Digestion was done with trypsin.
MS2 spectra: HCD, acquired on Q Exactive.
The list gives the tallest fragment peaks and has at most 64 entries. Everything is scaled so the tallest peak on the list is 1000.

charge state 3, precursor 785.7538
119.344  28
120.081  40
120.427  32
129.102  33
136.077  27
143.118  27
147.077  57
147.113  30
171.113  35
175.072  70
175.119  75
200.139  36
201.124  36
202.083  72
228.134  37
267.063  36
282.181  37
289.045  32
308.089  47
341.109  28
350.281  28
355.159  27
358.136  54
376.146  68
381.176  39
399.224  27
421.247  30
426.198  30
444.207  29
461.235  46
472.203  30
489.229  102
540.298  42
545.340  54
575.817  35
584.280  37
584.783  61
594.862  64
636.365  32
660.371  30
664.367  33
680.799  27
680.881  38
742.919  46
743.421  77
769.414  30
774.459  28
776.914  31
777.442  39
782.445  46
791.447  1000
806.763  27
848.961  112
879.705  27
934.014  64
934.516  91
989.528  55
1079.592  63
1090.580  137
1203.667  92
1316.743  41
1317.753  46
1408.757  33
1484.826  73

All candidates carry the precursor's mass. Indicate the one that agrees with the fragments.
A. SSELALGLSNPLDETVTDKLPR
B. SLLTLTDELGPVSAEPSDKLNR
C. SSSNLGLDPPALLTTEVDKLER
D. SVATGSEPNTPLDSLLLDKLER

Best fit: C
The matched b and y ions number 3 for A, 2 for B, 15 for C and 3 for D.

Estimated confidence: very strong
Peak assignments:
143.118: internal LG-CO
147.077: a2
171.113: internal LG
175.072: b2
175.119: y1
200.139: internal NL-CO
202.083: internal SN
228.134: internal NL
282.181: internal PAL
358.136: b4-H2O
376.146: b4
381.176: internal DPPA
399.224: internal LGLD
461.235: a5
472.203: b5-NH3
489.229: b5
545.340: y4
660.371: y5
742.919: y13^2
743.421: y13^2 M+1
782.445: y14-H2O^2
791.447: y14^2
848.961: y15^2
934.014: y17^2
934.516: y17^2 M+1
989.528: y8
1090.580: y9
1203.667: y10
1316.743: y11
1317.753: y11 M+1
1484.826: y13